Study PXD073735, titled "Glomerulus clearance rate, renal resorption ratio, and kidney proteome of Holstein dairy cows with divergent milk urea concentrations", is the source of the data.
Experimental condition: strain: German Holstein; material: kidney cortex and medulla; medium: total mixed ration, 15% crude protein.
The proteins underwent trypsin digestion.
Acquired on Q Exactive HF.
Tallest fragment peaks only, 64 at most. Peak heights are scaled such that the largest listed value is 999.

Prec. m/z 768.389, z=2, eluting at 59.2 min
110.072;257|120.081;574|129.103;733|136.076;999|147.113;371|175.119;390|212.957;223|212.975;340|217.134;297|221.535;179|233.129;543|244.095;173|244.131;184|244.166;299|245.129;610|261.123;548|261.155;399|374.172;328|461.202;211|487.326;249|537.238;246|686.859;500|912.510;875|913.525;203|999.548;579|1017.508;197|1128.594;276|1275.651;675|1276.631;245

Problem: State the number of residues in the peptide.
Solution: A total of 13 residues.

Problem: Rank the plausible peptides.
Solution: YPFESPEAQLLNK, high

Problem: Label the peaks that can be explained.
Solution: 120.08 is F immonium; 129.10 is y1-H2O+; 136.08 is Y immonium; 147.11 is y1+; 217.13 is internal PF-CO; 233.13 is a2+; 244.13 is y2-NH3+; 245.13 is internal PF; 261.12 is b2+; 261.16 is y2+; 374.17 is internal PFE; 461.20 is internal PFES; 487.33 is y4+; 537.24 is b4+; 686.86 is y12++; 912.51 is y8+; 999.55 is y9+; 1128.59 is y10+; 1275.65 is y11+